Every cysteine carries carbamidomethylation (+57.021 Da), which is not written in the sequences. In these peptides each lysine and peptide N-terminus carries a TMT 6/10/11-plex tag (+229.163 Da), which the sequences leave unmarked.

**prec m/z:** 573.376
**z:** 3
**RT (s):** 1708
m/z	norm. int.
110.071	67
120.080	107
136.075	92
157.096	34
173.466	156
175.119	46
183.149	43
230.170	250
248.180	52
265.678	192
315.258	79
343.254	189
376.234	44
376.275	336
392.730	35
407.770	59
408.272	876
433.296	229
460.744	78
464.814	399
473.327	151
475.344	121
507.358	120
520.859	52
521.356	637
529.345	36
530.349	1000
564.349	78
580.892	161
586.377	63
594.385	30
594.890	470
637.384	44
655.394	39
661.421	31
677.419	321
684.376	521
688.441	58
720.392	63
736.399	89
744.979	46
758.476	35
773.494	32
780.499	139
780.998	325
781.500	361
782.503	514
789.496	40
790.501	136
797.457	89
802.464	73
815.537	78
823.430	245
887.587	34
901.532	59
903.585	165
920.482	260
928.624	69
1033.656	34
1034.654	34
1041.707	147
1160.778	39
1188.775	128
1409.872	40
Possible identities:
- LKDILFPGK - high
Mods: only the fixed ones; Molecular formula: C74[13C]12H143N14[15N]3O18; Theoretical neutral mass: 1717.1111 Da; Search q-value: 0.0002; From protein: Peroxisomal adenine nucleotide transporter 1 (CTHT_0027420, G0S748); Order taken from the database: K2-D3
Labelled peaks:
376.275  y1
433.296  y2
530.349  y3
265.678  y3^2
677.419  y4
790.501  y5
903.585  y6
688.441  y8^2
343.254  b1
815.537  b3
408.272  b3^2
928.624  b4
464.814  b4^2
1041.707  b5
521.356  b5^2
1188.775  b6
594.890  b6^2
586.377  b6-NH3^2
315.258  a1
1160.778  a6
120.080  immonium F
230.170  cleaved tag
Probable co-eluting peptide: NPLTFVVSCPK (3+, m/z 574.00): y2 473.327, b4 655.394, y4 720.392, b5 802.464, b6 901.532

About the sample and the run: The sample material stems from Thermochaetoides thermophila. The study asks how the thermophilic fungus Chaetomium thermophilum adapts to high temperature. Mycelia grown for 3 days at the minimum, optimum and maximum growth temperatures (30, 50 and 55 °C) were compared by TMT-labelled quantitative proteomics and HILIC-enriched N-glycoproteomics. The digesting enzyme was trypsin. Acquisition details: instrument Q Exactive Plus, fragmentation HCD.